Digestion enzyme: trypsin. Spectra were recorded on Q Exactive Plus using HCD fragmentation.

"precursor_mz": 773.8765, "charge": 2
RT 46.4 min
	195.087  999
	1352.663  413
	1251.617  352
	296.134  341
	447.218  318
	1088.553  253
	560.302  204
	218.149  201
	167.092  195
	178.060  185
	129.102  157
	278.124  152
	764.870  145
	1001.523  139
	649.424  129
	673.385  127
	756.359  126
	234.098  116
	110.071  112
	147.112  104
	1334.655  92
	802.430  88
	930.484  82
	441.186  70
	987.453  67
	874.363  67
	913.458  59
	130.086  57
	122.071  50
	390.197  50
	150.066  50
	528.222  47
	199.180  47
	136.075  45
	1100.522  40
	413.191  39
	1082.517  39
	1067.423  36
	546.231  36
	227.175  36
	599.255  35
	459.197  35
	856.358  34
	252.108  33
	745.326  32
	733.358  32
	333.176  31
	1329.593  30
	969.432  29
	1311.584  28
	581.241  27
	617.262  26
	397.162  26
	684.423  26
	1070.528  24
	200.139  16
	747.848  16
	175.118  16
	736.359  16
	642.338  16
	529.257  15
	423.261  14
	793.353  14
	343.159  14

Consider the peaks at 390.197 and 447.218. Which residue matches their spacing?
Subtraction gives 57.021, which matches the residue mass of glycine (G) (57.021).

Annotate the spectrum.
y1 (147.112); y2 (218.149); y3 (333.176); y4 (390.197); y5 (447.218); y6 (560.302); y7 (673.385); y8 (802.430); y9 (930.484); y10 (1001.523); y11 (1088.553); y12 (1251.617); y13 (1352.663); b2 (195.087); b3 (296.134); b4 (459.197); b5 (546.231); b6 (617.262); b7 (745.326); b8 (874.363); b9 (987.453); b13 (1329.593); y1-18 (129.102); y1-17 (130.086); y2-18 (200.139); y9-17 (913.458); y13-18 (1334.655); y14-18^2 (736.359); b3-18 (278.124); b4-18 (441.186); b5-18 (528.222); b6-18 (599.255); b8-18 (856.358); b9-18 (969.432); b10-18 (1082.517); b13-18 (1311.584); a2 (167.092); parent-18^2 (764.870); LL-28 internal (199.180); LL internal (227.175); LGGD internal (343.159); imm(H) (110.071); imm(Y) (136.075)

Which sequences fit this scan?
GHTYSAQELLGGDAK (0.99)

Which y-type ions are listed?
y1, y2, y3, y4, y5, y6, y7, y8, y9, y10, y11, y12 and y13.